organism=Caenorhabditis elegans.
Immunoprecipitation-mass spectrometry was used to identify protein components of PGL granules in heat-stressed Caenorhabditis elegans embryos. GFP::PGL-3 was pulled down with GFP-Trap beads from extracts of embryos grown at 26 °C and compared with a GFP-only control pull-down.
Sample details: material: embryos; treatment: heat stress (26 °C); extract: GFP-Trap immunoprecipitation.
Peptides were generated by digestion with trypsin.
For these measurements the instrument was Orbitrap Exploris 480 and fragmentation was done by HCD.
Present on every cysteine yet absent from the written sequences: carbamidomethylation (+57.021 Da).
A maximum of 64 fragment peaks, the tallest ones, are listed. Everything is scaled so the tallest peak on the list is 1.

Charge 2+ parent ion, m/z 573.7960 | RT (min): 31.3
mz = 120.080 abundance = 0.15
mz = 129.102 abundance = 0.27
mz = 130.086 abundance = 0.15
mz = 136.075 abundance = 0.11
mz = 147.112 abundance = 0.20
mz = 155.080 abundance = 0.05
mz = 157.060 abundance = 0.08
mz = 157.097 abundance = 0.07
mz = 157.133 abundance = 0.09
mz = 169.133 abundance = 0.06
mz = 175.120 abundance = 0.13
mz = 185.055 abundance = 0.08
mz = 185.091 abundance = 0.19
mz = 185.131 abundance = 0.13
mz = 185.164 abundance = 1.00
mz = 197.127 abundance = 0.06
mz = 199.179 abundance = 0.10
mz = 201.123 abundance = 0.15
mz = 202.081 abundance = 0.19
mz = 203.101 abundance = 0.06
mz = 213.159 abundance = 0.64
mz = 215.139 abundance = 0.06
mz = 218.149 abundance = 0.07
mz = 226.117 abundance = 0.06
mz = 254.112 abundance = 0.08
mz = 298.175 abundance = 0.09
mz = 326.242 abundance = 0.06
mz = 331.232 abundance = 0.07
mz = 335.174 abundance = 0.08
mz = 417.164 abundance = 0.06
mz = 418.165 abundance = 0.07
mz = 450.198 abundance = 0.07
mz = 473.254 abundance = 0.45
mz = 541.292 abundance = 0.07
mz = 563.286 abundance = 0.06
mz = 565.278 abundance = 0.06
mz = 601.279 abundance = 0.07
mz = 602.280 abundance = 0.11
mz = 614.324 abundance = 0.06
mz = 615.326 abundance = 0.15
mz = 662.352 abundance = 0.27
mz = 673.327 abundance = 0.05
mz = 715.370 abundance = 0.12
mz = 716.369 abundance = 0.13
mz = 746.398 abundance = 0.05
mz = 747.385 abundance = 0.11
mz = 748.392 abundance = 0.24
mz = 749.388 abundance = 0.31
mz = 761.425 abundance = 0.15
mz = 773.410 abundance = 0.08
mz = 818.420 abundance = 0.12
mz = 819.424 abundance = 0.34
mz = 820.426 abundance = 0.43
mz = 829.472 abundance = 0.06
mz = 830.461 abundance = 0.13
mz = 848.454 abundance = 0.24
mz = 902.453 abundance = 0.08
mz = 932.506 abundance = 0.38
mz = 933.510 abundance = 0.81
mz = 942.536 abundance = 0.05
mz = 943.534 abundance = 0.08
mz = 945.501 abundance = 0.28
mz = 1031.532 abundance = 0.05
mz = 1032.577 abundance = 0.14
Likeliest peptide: SNPSVVIDGMK
Match confidence: 0.99
Theoretical neutral mass: 1145.5751 Da | Mass error: +2.1 ppm | Explained intensity: 24% | Organism: Caenorhabditis elegans | Neutral mass: 1145.577 Da | Order not fixed by the main ion series: S1-N2, G9-M10
Peak assignments: 473.254: y9++ | 945.501: y9+ | 129.102: y1-H2O+ | 662.352: y6+ | 848.454: y8+ | 147.112: y1+ | 202.081: b2+ | 761.425: y7+ | 130.086: y1-NH3+ | 185.055: b2-NH3+ | 335.174: y3+ | 450.198: y4+ | 563.286: y5+ | 565.278: precursor-NH3++